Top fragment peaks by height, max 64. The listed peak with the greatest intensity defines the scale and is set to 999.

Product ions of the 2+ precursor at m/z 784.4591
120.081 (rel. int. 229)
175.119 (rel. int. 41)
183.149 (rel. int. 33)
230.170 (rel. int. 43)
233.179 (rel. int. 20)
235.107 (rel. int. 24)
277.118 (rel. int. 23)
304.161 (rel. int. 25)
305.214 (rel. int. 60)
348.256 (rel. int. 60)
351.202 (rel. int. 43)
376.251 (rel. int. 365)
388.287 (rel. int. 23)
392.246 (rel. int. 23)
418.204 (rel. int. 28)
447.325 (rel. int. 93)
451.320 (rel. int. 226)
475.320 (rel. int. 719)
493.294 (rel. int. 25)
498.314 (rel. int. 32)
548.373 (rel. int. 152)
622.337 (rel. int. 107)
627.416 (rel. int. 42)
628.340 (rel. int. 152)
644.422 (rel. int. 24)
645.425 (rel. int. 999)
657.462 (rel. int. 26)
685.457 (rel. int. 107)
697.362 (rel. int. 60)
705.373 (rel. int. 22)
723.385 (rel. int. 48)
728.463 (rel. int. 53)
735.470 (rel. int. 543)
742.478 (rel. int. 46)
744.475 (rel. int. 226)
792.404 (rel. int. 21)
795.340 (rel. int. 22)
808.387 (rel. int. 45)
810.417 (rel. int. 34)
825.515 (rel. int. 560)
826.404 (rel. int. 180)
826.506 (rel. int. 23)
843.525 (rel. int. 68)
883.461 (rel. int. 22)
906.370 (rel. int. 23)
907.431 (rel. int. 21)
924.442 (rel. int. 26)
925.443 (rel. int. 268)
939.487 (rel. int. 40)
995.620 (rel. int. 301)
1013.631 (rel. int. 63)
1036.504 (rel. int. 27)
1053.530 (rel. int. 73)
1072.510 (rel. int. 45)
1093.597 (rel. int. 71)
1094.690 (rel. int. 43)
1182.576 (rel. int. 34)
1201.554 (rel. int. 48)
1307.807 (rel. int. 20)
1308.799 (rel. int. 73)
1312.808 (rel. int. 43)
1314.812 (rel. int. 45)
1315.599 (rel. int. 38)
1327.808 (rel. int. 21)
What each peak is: whole tag = 305.214 | a1 = 348.256 | b1 = 376.251 | a2 = 447.325 | y1 = 451.320 | b2 = 475.320 | y7-H3PO4 2+ = 498.314 | y2 = 548.373 | y3-H2O = 627.416 | y3 = 645.425 | a4 = 657.462 | b4 = 685.457 | y4-H3PO4 = 728.463 | prec-H3PO4 2+ = 735.470 | b5 = 742.478 | b6-H3PO4 = 825.515 | y5 = 883.461 | y7-H3PO4 = 995.620 | y7 = 1093.597 | y8-H3PO4 = 1094.690
Potential peptides:
1. (+304.21)-AVPIGT(+79.97)PPK(+304.21) (prob. 0.99)
Modifications: a TMTpro tag on the N-terminus, phosphorylation on T6 and a TMTpro tag on K9 | Precursor mass error: +0.3 ppm | Matched intensity: 64% | Cleavages seen: 7 of 8 | Taxon: Homo sapiens | Observed mass: 1566.904 Da | Order not fixed by the main ion series: P3-I4

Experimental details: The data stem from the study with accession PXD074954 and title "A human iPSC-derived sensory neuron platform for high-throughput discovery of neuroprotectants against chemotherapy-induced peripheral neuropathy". Material from Homo sapiens was analysed. The study builds a human iPSC-derived sensory neuron model of paclitaxel-induced axon degeneration and screens kinase inhibitors for neuroprotection, identifying STE20 kinases (MAP4K4, MINK1, TNIK) as targets. This dataset holds the 24 high-pH reversed-phase fractions of one TMTpro 18plex phosphoproteome multiplex, in which the compared conditions are mixed within each run. Sample details: run type: fraction series; extract: Fe-NTA phosphopeptide enrichment; fraction: 17. The digestion used trypsin. MS/MS on Orbitrap Ascend, fragmentation by HCD.